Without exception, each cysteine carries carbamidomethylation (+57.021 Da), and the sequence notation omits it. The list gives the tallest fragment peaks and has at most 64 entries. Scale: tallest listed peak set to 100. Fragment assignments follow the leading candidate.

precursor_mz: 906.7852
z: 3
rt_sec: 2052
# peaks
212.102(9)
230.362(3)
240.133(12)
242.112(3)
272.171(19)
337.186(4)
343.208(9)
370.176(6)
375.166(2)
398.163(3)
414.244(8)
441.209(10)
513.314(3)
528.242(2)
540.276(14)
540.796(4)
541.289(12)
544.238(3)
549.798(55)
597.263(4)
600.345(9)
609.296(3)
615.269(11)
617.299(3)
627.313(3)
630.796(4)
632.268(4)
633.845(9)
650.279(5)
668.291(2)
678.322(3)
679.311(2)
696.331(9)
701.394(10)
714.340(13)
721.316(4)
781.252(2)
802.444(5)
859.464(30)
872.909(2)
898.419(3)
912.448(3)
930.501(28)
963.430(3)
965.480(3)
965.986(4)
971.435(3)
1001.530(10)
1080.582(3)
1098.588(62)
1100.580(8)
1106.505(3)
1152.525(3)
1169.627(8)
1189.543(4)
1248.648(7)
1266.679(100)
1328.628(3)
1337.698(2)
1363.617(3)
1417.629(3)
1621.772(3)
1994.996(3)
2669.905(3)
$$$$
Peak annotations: {"y2 +PR": 272.171, "y3 +A": 343.208, "y4 +A": 414.244, "y5 +V": 513.314, "y6 +S": 600.345, "y7 +T": 701.394, "y8 +T": 802.444, "y9 +G": 859.464, "y10 +A": 930.501, "y11 +A": 1001.530, "y12 +P": 1098.588, "y12++": 549.798, "y13 +A": 1169.627, "y14 +P": 1266.679, "y14++": 633.845, "b7": 544.238, "b8 +A": 615.269, "b9 +V": 714.340, "b13": 1152.525, "y12-H2O": 1080.582, "y12-H2O++": 540.796, "y12-NH3++": 541.289, "b5-H2O": 398.163, "b8-H2O": 597.263, "b9-H2O": 696.331, "b12-H2O": 971.435, "b16-H2O": 1363.617, "int APA": 240.133, "int SPG": 242.112, "int APAP": 337.186, "int PGSGAA": 441.209}
Proposed peptides:
- SSPGSGAAVSTSYAGTAPAPAAGTTSVAAPR, probability 99%
Mods: none
Formula: C114H184N34O43
Precursor error: +3.0 ppm
Bonds covered: 17 of 30
Organism: Toxoplasma gondii
Precursor neutral mass: 2717.334 Da

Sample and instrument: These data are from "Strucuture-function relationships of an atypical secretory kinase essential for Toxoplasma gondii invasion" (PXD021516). The sample under study is from Toxoplasma gondii GT1. RON4 immunoprecipitate run into SDS-PAGE gel, in-gel trypsin digestion, nanoLC (Easy nLC 1000, C18) on Q Exactive Plus Orbitrap. The digestion used trypsin. The experiment used Q Exactive Plus as its mass spectrometer.